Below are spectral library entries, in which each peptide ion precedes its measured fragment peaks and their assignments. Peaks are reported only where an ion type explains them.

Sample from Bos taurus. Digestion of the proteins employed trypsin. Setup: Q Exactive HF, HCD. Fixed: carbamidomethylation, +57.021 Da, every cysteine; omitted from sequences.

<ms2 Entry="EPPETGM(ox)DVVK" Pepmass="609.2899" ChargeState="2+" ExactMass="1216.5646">
<mzs>147.113 199.107 209.092 227.102 246.180 328.151 487.236 496.245 664.332 765.381 876.412 894.422 927.477 991.477</mzs>
<intensities>269 730 733 647 208 284 210 999 561 772 209 298 432 955</intensities>
<annotation>"y1+" "a2+" "b2-H2O+" "b2+" "y2+" "int PET" "y9-H2O++" "y9++" "y6+" "y7+" "y8-H2O+" "y8+" "y9-CH4SO+" "y9+"</annotation>
</ms2>
Assignment confidence: 99%

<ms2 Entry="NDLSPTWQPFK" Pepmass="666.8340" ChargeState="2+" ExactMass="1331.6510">
<mzs>147.113 202.083 212.066 230.077 326.133 343.161 391.233 412.180 430.195 903.471 990.504 1103.588</mzs>
<intensities>127 111 113 671 112 429 435 118 219 999 648 227</intensities>
<annotation>"y1+" "a2+" "b2-H2O+" "b2+" "b3-NH3+" "b3+" "y3+" "b4-H2O+" "b4+" "y7+" "y8+" "y9+"</annotation>
</ms2>
Assignment confidence: 99%

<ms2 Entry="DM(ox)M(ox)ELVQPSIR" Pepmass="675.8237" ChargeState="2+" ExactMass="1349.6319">
<mzs>175.119 199.071 201.124 263.069 277.085 288.201 346.107 390.170 392.096 410.106 472.288 475.148 521.136 539.148 544.794 582.336 583.320 588.231 600.348 624.239 634.224 643.821 652.234 687.304 699.414 751.304 812.500 941.541 1024.586 1088.577</mzs>
<intensities>188 75 33 272 123 47 85 109 34 145 999 54 63 250 33 73 65 71 565 80 45 148 193 75 658 112 385 326 144 242</intensities>
<annotation>"y1+" "b2-CH4SO+" "int SI" "b2+" "int M(ox)E" "y2+" "b3-CH4SO+" "int M(ox)EL" "b3-H2O+" "b3+" "y4+" "b4-CH4SO+" "b4-H2O+" "b4+" "y9++" "y5-H2O+" "y5-NH3+" "b5-CH4SO+" "y5+" "a5+" "b5-H2O+" "precursor-CH4SO++" "b5+" "b6-CH4SO+" "y6+" "b6+" "y7+" "y8+" "y9-CH4SO+" "y9+"</annotation>
</ms2>
Assignment confidence: 99%